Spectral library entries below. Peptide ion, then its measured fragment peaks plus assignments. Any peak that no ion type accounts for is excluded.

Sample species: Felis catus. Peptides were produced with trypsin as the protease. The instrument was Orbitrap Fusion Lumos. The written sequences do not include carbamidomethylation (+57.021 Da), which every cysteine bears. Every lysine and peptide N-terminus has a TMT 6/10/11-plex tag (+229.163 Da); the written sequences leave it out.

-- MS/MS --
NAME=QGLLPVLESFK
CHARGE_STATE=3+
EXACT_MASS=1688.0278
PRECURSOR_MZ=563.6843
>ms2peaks
169.13: 65 (int. PV-28)
197.13: 78 (int. PV)
230.17: 94 (intact tag)
376.28: 358 (y1)
415.25: 143 (b2)
523.34: 280 (y2)
528.34: 543 (b3)
610.38: 478 (y3)
641.42: 1000 (b4)
721.41: 132 (y4-18)
739.42: 148 (y4)
809.55: 103 (a6)
837.54: 349 (b6)
852.50: 237 (y5)
Conf.: 99%